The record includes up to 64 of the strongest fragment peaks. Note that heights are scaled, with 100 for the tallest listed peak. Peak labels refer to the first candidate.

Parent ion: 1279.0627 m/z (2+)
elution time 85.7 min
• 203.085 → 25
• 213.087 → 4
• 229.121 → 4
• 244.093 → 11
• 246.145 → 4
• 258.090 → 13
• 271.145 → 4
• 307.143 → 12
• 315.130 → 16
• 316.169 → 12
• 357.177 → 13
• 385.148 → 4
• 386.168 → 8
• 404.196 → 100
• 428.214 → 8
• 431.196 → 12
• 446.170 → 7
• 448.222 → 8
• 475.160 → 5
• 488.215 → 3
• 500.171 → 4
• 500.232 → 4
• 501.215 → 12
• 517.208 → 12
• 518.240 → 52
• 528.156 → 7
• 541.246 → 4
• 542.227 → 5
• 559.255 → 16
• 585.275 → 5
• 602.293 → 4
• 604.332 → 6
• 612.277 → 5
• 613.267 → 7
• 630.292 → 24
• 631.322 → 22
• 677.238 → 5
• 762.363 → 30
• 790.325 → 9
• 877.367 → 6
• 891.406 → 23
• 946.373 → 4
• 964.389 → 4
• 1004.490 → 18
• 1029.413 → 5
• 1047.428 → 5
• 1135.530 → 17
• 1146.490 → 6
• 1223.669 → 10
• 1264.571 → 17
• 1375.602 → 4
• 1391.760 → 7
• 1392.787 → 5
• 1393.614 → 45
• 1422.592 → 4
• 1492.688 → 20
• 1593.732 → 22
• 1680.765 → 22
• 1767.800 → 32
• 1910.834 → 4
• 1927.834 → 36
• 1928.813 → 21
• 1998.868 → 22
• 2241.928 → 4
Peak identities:
- y2 +C[Carbamidomethyl]K, 307.143
- y3 +P, 404.196
- y4 +N, 518.240
- y5 +L, 631.322
- y6 +M, 762.363
- y7 +E, 891.406
- y8 +L, 1004.490
- y9 +M, 1135.530
- y10 +E, 1264.571
- y11 +E, 1393.614
- y12 +V, 1492.688
- y13 +T, 1593.732
- y14 +S, 1680.765
- y15 +S, 1767.800
- y16 +C[Carbamidomethyl], 1927.834
- y17 +A, 1998.868
- y19 +DQ, 2241.928
- b2 +AM, 203.085
- b3 +I, 316.169
- b4 +D, 431.196
- b5 +Q, 559.255
- b6 +A, 630.292
- b7 +C[Carbamidomethyl], 790.325
- b9 +SS, 964.389
- b13, 1422.592
- y4-H2O, 500.232
- y4-NH3, 501.215
- y11-H2O, 1375.602
- b5-H2O, 541.246
- b5-NH3, 542.227
- b6-H2O, 612.277
- b6-NH3, 613.267
- b9-H2O, 946.373
- b10-H2O, 1047.428
- b11-H2O, 1146.490
- a6, 602.293
- internal DQ, 244.093
- internal PC[Carbamidomethyl], 258.090
- internal DQA, 315.130
- internal IDQ, 357.177
- internal IDQA, 428.214
- internal DQAC[Carbamidomethyl], 475.160
- internal MIDQ, 488.215
Top hit: AMIDQAC[Carbamidomethyl]SSTVEEMLEMLNPC[Carbamidomethyl]K (secure, 99%)
Molecular formula: C103H173N27O38S5 | Monoisotopic mass: 2556.1038 Da | Error: +2.7 ppm | Bonds covered: 19 of 21 | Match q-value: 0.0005 | Cleavage: one end was not made by the enzyme | Order not fixed by the main ion series: A1-M2, C21-K22

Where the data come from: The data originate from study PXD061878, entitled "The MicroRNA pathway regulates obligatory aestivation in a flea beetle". Organism(s): Psylliodes chrysocephalus. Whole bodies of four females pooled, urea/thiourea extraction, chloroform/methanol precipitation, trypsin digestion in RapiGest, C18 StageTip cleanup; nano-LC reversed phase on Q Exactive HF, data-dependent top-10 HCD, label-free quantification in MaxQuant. Experimental condition: material: whole body, adult females (pool of 4). Digest: trypsin. The spectra were recorded with HCD fragmentation.